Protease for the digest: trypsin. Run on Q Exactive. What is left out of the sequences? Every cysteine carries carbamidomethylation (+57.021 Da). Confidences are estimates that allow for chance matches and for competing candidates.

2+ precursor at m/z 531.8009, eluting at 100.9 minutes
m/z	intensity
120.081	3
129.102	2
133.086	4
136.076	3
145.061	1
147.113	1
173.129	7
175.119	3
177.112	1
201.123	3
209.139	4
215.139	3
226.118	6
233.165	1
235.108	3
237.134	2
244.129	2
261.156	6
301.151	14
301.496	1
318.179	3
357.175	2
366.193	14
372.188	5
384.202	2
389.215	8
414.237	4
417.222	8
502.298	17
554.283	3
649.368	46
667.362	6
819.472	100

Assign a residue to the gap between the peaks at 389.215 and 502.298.
The two peaks differ by 113.083; this matches leucine or isoleucine (L/I), residue mass 113.084.

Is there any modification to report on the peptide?
Yes, specifically carbamylation on the N-terminus.

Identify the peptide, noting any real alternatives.
- (+43.01)-TVGLFLQGGK, highly likely, 90%

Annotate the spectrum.
m/z 819.472: y8
m/z 649.368: y6
m/z 502.298: y5
m/z 301.151: b3
m/z 389.215: y4
m/z 261.156: y3
m/z 226.118: b2-18
m/z 372.188: y4-17
m/z 414.237: b4
m/z 120.081: imm(F)
m/z 318.179: internal-GLF
m/z 244.129: b2
m/z 129.102: y1-18
m/z 147.113: y1
m/z 145.061: b1

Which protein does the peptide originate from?
Glycerol-3-phosphate dehydrogenase, mitochondrial (GPD2, P43304), residues 464 to 473.